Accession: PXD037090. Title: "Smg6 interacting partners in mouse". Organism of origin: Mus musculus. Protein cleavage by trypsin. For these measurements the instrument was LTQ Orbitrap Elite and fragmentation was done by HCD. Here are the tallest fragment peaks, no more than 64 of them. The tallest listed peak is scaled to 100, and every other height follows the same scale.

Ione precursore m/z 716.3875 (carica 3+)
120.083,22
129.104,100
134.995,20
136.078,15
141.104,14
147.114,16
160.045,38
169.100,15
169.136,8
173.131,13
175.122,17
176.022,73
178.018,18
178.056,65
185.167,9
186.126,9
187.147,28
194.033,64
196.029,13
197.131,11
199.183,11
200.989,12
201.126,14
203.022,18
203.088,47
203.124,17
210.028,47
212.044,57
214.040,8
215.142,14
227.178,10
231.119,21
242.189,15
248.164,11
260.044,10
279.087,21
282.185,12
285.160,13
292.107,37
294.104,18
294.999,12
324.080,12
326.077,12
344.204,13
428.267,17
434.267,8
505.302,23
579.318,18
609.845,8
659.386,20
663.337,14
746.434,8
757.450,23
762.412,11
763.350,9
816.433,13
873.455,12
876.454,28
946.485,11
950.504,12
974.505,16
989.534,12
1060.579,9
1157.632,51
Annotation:
129.104 y1-H2O+
147.114 y1+
248.164 y2+
279.087 b2+
434.267 y4+
579.318 y11++
663.337 y6+
762.412 y7+
763.350 b7+
873.455 b8-H2O+
876.454 y8+
950.504 b18++
989.534 y9+
1060.579 y10+
1157.632 y11+
Putative peptide: MM(ox)SNGILKVPAINVNDSVTK
Confidence: low, 50%
Runners-up: M(ox)MSNGILKVPAINVNDSVTK, low, 40%
The peaks do not settle the modification site.